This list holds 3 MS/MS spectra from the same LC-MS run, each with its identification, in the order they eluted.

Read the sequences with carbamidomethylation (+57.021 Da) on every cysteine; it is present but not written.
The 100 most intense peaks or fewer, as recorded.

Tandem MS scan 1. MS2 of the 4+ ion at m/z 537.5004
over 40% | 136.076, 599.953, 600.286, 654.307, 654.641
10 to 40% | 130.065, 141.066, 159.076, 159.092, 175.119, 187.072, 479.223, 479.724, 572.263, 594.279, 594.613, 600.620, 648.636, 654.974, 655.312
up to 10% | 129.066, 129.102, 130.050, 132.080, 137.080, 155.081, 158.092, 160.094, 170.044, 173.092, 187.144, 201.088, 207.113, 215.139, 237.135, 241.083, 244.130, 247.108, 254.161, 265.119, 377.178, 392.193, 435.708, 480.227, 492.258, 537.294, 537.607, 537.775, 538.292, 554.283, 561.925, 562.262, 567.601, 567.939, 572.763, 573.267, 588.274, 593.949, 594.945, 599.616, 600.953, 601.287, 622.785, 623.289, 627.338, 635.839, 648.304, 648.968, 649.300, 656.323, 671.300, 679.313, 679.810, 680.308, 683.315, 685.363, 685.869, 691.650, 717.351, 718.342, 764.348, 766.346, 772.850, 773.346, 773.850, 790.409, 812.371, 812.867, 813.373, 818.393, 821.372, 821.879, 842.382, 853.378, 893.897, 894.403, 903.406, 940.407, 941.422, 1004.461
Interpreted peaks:
y1 +R: 175.119
y3 +SD: 377.178
y6++ +SYR: 392.193
y7++ +S: 435.708
y8++ +S: 479.223
y9++ +W: 572.263
y10++ +T: 622.785
y11++ +N: 679.810
y12++ +W: 772.850
y13+++ +R: 567.601
y14+++ +P: 599.953
y15+++ +Y: 654.307
b2 +GE: 187.072
b7: 903.406
b8 +T: 1004.461
y1-NH3: 158.092
y5-NH3: 679.313
y6-NH3: 766.346
y7-NH3: 853.378
y8-NH3: 940.407
y11-NH3++: 671.300
y13-NH3++: 842.382
a2: 159.076
internal PR: 254.161
internal PRWN: 554.283
imm(Y): 136.076
imm(W): 159.092
imm(Y) 13C: 137.080
imm(W) 13C: 160.094
y8++ 13C: 479.724
y8++ 13C2: 480.227
y13+++ 13C: 567.939
y9++ 13C: 572.763
y9++ 13C2: 573.267
y14+++ 13C: 600.286
y14+++ 13C2: 600.620
y14+++ 13C3: 600.953
y10++ 13C: 623.289
y15+++ 13C: 654.641
y15+++ 13C2: 654.974
y15+++ 13C3: 655.312
y11++ 13C: 680.308
y12++ 13C: 773.346
y12++ 13C2: 773.850
Suggested sequence: GEYPRWNTWSSSYRSDR (confidence 99%)
Molecular formula: C94H131N29O30 | Theoretical neutral mass: 2145.9617 Da | Bond coverage: 12 of 16 | Taxon: Homo sapiens

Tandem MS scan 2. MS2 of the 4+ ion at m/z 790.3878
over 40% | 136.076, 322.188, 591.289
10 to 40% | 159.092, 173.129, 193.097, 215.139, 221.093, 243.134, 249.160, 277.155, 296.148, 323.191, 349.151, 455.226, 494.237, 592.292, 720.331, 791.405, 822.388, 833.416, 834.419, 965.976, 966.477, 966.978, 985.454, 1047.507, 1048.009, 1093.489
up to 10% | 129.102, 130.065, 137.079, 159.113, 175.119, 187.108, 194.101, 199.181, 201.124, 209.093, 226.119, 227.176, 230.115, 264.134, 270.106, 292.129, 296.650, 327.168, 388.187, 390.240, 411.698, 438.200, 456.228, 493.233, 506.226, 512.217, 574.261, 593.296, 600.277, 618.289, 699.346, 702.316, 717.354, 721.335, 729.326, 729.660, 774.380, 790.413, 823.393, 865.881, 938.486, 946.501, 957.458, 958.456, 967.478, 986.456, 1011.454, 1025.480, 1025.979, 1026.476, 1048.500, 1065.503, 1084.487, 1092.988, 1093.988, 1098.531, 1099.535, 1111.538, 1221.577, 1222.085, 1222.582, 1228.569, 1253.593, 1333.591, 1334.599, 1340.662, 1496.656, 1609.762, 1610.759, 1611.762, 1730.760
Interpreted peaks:
y1 +R: 175.119
y2 +F: 322.188
y4 +GD: 494.237
y5 +P: 591.289
y5++: 296.148
y6 +E: 720.331
y7 +L: 833.416
y8 +L: 946.501
y16++: 965.976
y17++ +Y: 1047.507
y18++ +Q: 1111.538
y20++ +GY: 1221.577
b2 +VS: 187.108
b6: 618.289
b7 +V: 717.354
b8 +G: 774.380
b10 +YQ: 1065.503
b11 +Y: 1228.569
b18++: 1025.480
y5-NH3: 574.261
y6-H2O: 702.316
y16-NH3++: 957.458
b6-H2O: 600.277
b7-H2O: 699.346
a2: 159.113
internal GY-CO: 193.097
internal LL-CO: 199.181
internal LE-CO: 215.139
internal GY: 221.093
internal LL: 227.176
internal LE: 243.134
internal YL-CO: 249.160
internal YQ-CO: 264.134
internal YL: 277.155
internal YQ: 292.129
internal GYQ: 349.151
internal YLL: 390.240
internal GYQY: 512.217
imm(Y): 136.076
imm(W): 159.092
imm(Y) 13C: 137.079
internal GY-CO 13C: 194.101
y5++ 13C: 296.650
y2 13C: 323.191
y5 13C: 592.292
y5 13C2: 593.296
y6 13C: 721.335
y7 13C: 834.419
y16++ 13C: 966.477
y16++ 13C2: 966.978
y16++ 13C3: 967.478
b18++ 13C: 1025.979
b18++ 13C2: 1026.476
y17++ 13C: 1048.009
y20++ 13C: 1222.085
y20++ 13C2: 1222.582
Suggested sequence: VSSGTWVGYQYPGYRGYQYLLEPGDFR (confidence 99%)
Molecular formula: C148H204N36O42 | Theoretical neutral mass: 3157.4934 Da | Bond coverage: 15 of 26 | Taxon: Homo sapiens

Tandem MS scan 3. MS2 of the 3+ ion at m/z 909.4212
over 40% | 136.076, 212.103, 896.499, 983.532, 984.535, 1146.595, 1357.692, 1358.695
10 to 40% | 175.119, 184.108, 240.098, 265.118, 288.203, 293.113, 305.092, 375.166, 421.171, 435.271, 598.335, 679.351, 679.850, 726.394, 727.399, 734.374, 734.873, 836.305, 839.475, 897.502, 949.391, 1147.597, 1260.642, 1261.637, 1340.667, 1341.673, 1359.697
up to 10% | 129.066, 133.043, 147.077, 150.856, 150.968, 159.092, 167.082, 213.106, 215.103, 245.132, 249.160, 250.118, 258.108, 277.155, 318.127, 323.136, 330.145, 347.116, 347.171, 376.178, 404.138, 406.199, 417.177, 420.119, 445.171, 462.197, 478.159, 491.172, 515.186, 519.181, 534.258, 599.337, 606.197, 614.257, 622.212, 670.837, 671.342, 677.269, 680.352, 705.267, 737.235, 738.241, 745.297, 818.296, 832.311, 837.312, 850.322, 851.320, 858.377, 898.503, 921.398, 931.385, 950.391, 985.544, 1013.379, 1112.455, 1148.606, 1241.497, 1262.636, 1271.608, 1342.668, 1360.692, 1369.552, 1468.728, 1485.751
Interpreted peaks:
y1 +R: 175.119
y2 +L: 288.203
y3 +F: 435.271
y4 +Y: 598.335
y5 +Q: 726.394
y6 +L: 839.475
y7 +G: 896.499
y8 +S: 983.532
y9 +Y: 1146.595
y10 +N: 1260.642
y11 +P: 1357.692
y11++: 679.351
y12 +Q: 1485.751
b2 +VD: 215.103
b6: 705.267
b7 +M: 836.305
b8 +L: 949.391
b9 +Y: 1112.455
b10 +E: 1241.497
b11 +Q: 1369.552
y11-NH3: 1340.667
y11-NH3++: 670.837
y12-NH3: 1468.728
y12-H2O++: 734.374
b7-H2O: 818.296
b8-H2O: 931.385
a6: 677.269
a8: 921.398
internal PN-CO: 184.108
internal PN: 212.103
internal EQ-H2O: 240.098
internal ML: 245.132
internal LY-CO: 249.160
internal EQ: 258.108
internal YE-CO: 265.118
internal LY: 277.155
internal YE: 293.113
internal SGC: 305.092
internal WM: 318.127
internal CW: 347.116
internal PNY: 375.166
internal GCW: 404.138
internal LYE: 406.199
internal DSGC: 420.119
internal YEQ: 421.171
internal PNYS: 462.197
internal CWM: 478.159
internal SGCW: 491.172
internal LYEQ: 534.258
imm(C(cam)): 133.043
imm(Y): 136.076
imm(W): 159.092
internal PN 13C: 213.106
y4 13C: 599.337
y11-NH3++ 13C: 671.342
y11++ 13C: 679.850
y11++ 13C2: 680.352
y5 13C: 727.399
y12-H2O++ 13C: 734.873
b7 13C: 837.312
y7 13C: 897.502
y7 13C2: 898.503
b8 13C: 950.391
y8 13C: 984.535
y8 13C2: 985.544
y9 13C: 1147.597
y9 13C2: 1148.606
y10 13C: 1261.637
y10 13C2: 1262.636
y11-NH3 13C: 1341.673
y11-NH3 13C2: 1342.668
y11 13C: 1358.695
y11 13C2: 1359.697
y11 13C3: 1360.692
Suggested sequence: VDSGCWMLYEQPNYSGLQYFLR (confidence 99%)
Molecular formula: C124H176N30O36S2 | Theoretical neutral mass: 2725.2305 Da | Bond coverage: 17 of 21 | Taxon: Homo sapiens

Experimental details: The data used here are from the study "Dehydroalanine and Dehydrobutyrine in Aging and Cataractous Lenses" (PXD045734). The sample was taken from Homo sapiens. Lens regions homogenized and split into water-soluble, urea-soluble and urea-insoluble fractions; reduced, alkylated, trypsin-digested, STAGE-tip cleaned; nanoLC C18 90-min gradient, Q Exactive Plus, data-dependent HCD MS/MS. Conditions of this sample: material: lens fiber cells; extract: urea-insoluble fraction; lens region: inner nucleus. Digestion: trypsin. Fragmentation method: HCD.